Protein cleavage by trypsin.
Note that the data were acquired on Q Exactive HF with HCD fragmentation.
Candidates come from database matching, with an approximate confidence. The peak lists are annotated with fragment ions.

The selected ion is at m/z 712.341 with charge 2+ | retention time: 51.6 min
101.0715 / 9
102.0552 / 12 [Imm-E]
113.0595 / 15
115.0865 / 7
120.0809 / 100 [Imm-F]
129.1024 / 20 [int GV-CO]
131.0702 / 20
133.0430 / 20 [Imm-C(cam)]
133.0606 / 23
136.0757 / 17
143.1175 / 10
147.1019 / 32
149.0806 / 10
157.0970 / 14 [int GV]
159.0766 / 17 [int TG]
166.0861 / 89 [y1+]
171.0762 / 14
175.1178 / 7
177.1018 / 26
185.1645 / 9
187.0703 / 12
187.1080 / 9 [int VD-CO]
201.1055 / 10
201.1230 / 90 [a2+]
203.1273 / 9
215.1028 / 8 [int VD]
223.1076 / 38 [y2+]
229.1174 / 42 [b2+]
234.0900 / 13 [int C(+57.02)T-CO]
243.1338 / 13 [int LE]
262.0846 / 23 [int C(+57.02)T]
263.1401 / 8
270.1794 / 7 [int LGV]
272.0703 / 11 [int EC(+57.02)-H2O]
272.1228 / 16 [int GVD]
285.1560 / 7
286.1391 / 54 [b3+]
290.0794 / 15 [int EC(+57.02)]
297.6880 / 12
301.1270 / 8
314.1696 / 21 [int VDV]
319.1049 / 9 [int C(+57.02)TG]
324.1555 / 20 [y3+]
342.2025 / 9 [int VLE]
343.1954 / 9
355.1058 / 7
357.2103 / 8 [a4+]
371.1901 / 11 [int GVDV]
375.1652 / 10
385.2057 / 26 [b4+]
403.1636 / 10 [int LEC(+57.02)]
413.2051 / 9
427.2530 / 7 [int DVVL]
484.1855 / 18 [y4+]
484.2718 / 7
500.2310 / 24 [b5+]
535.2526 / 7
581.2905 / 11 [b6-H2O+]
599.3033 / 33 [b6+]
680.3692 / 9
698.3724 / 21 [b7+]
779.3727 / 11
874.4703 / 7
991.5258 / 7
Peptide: DLGVDVVLEC(+57.02)TGF
ID confidence: 0.99
Could also be: none in contention
Mods: carbamidomethylation on C10 | Calculated mass: 1422.6701 Da | Intensity explained: 71% | Cleavages seen: 10 of 12 | Precursor neutral mass: 1422.667 Da | Order not fixed by the main ion series: D1-L2, L8-E9